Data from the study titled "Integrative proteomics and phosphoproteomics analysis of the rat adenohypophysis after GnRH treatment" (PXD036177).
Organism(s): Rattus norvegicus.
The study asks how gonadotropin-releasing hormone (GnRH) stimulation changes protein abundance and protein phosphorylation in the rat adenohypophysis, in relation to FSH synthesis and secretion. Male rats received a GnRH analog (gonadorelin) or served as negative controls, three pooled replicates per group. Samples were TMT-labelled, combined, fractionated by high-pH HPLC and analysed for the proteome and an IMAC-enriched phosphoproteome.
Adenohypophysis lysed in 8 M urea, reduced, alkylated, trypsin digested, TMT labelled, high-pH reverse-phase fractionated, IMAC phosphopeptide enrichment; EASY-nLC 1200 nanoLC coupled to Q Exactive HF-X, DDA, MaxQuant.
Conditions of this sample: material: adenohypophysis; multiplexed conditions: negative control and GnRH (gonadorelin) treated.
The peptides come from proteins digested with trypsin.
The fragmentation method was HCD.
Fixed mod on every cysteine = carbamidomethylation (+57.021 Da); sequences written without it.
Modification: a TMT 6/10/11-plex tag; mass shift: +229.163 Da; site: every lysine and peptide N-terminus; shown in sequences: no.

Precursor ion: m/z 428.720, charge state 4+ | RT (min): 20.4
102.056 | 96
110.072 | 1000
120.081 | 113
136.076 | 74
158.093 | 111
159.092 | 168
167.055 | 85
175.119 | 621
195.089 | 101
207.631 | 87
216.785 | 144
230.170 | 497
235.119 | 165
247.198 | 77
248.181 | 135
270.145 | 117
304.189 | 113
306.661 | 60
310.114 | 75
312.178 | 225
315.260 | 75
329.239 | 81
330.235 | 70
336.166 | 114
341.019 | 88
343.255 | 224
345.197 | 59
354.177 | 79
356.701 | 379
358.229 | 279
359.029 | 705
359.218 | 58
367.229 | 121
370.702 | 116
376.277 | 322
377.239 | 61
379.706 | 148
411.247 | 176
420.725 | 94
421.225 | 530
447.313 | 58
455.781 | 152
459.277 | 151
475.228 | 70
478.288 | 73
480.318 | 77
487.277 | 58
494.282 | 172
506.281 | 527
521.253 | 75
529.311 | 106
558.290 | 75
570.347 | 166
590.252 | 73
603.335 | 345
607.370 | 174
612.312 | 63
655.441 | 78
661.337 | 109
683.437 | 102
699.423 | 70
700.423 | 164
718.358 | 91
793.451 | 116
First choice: QTSDGHWLM(ox)VHR
Estimated confidence: almost certain, 99%
Modifications: oxidation on M9; Elemental formula: C71[13C]4H115N22[15N]O21S; Theoretical neutral mass: 1710.8463 Da; Matched intensity: 37%; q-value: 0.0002; Taxon: Rattus norvegicus; Precursor neutral mass: 1710.851 Da; Stretches of unproven order: S3-D4, H6-W7, L8-M9
Peak labels: 110.072 immonium H; 158.093 y1-NH3; 159.092 immonium W; 175.119 y1; 230.170 tag ion; 310.114 DGH internal; 312.178 y2; 330.235 a1; 358.229 b1; 411.247 y3; 459.277 b2; 494.282 y4-CH4SO; 521.253 b7++; 607.370 y5-CH4SO; 661.337 b4; 718.358 b5; 793.451 y6-CH4SO